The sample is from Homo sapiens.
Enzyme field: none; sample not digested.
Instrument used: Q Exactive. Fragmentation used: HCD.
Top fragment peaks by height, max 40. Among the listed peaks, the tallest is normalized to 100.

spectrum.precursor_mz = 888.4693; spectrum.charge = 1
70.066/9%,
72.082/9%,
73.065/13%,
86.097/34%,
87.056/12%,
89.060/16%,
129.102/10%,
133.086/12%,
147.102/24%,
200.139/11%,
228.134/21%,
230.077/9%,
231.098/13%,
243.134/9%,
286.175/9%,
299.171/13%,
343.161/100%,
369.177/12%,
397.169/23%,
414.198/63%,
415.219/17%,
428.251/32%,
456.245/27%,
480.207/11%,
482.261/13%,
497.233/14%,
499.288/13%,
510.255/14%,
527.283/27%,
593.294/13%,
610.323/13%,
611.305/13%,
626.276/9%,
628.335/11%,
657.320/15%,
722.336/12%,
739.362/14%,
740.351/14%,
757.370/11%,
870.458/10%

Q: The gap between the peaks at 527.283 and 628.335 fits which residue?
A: Observed 101.052, residue mass 101.048, matched to threonine (T).

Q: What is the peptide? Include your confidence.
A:
1) IDNLATEL (prob. 0.98)

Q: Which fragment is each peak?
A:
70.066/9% unassigned,
72.082/9% unassigned,
73.065/13% unassigned,
86.097/34% imm L/I,
87.056/12% imm N,
89.060/16% unassigned,
129.102/10% unassigned,
133.086/12% unassigned,
147.102/24% unassigned,
200.139/11% internal-NL-CO,
228.134/21% internal-NL,
230.077/9% internal-DN,
231.098/13% internal-TE,
243.134/9% y2-H2O,
286.175/9% internal-LAT,
299.171/13% internal-NLA,
343.161/100% b3,
369.177/12% unassigned,
397.169/23% unassigned,
414.198/63% internal-DNLA,
415.219/17% y4-H2O,
428.251/32% a4,
456.245/27% b4,
480.207/11% unassigned,
482.261/13% unassigned,
497.233/14% unassigned,
499.288/13% a5,
510.255/14% b5-NH3,
527.283/27% b5,
593.294/13% unassigned,
610.323/13% b6-H2O,
611.305/13% b6-NH3,
626.276/9% unassigned,
628.335/11% b6,
657.320/15% unassigned,
722.336/12% unassigned,
739.362/14% b7-H2O,
740.351/14% b7-NH3,
757.370/11% b7,
870.458/10% precursor-H2O

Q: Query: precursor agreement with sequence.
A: Theory gives m/z 888.4673; the error is then +2.3 ppm.